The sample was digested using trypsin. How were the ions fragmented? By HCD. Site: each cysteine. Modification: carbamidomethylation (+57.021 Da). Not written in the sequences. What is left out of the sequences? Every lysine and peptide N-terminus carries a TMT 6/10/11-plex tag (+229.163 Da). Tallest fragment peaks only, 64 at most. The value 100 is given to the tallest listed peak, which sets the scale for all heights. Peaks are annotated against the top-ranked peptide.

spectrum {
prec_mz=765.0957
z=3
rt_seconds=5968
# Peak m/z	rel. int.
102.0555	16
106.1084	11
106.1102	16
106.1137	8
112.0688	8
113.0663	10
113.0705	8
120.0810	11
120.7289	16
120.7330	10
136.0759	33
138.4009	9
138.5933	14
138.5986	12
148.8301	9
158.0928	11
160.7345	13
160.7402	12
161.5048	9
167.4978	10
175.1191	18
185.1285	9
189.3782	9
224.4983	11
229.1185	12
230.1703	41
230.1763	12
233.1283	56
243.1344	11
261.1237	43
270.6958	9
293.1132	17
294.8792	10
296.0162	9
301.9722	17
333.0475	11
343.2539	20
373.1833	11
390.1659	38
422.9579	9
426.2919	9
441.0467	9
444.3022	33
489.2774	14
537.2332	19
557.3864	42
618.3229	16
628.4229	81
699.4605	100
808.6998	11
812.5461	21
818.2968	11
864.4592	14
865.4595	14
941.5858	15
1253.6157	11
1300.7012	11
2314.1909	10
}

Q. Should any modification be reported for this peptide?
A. No, nothing to report.

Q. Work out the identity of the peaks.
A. y1 +R at 175.1191, y4 +VNT at 489.2774, y5 +E at 618.3229, y7 +FV at 864.4592, y10 +PYE at 1253.6157, b1 +L at 343.2539, b2 +T at 444.3022, b3 +L at 557.3864, b4 +A at 628.4229, b5 +A at 699.4605, b6 +L at 812.5461, b7 +E at 941.5858, y1-NH3 at 158.0928, y3-NH3 at 373.1833, b2-H2O at 426.2919, internal-LA at 185.1285, internal-EV at 229.1185, internal-PY-CO at 233.1283, internal-LE at 243.1344, internal-PY at 261.1237, internal-YE at 293.1132, internal-PYE at 390.1659, internal-PYEF at 537.2332, imm. E at 102.0555, imm. F at 120.0810, imm. Y at 136.0759, cleaved tag at 230.1703, y7 13C at 865.4595

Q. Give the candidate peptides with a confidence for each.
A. LTLAALEVPYEFVEVNTR - firm, 99%

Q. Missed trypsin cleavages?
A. No missed cleavages.

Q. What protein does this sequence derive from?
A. LD04004p (GstE7, Q8MR33), residues 26 to 43.

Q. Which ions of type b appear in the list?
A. b1, b2, b3, b4, b5, b6 and b7.